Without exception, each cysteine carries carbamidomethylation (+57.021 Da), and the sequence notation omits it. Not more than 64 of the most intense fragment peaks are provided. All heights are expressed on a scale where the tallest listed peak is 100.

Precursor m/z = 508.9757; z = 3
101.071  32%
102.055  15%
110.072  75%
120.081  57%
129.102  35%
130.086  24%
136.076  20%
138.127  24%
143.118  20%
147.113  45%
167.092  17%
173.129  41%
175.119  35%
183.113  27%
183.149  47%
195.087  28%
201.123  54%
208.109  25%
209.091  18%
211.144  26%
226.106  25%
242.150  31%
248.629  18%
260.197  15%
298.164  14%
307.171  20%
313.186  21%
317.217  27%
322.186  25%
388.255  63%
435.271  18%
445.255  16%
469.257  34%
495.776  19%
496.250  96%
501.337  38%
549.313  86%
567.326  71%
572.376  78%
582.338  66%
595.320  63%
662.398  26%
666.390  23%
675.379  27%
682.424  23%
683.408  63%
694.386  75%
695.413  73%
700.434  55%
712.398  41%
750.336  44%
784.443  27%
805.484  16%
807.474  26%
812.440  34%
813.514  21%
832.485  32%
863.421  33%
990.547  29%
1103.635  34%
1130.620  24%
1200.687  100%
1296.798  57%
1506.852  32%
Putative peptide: EVERVVIQALAGLK, very high
Modifications: none; Calculated monoisotopic mass: 1523.9035 Da; Precursor error: +1.1 ppm; Bond coverage: 10 of 13; From protein: Creatine kinase S-type, mitochondrial (ckmt2a, A0A2R9YJH5); Residues: 186-199; Measured neutral mass: 1523.905 Da
Fragment ions:
Q immonium	101.07
a(1)	102.06
y(1)-H2O	129.10
y(1)-NH3	130.09
y(1)	147.11
a(2)	201.12
LAG internal	242.15
b(4)-H2O^2	248.63
y(2)	260.20
b(5)-H2O^2	298.16
b(5)^2	307.17
IQA internal	313.19
y(3)	317.22
y(4)	388.26
b(4)-H2O	496.25
y(5)	501.34
y(6)	572.38
b(5)-H2O	595.32
y(7)-NH3	683.41
b(6)-H2O	694.39
y(7)	700.43
b(6)	712.40
b(7)-H2O	807.47
y(8)	813.51
y(12)	1296.80

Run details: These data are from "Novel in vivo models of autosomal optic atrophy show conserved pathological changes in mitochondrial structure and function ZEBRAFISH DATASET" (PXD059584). The sample was obtained from Danio rerio. 25 larval heads lysed in LYSE buffer with beads and sonication; iST kit (PreOmics) digestion; C18 nano-LC (Ultimate 3000 RSLCnano) on Q Exactive, HCD; MaxQuant label-free quantification. Sample conditions: material: larval heads. Peptides were generated by digestion with trypsin. Tandem mass spectra were obtained on Q Exactive. Charge deconvolution was applied to those fragments whose charge was readable.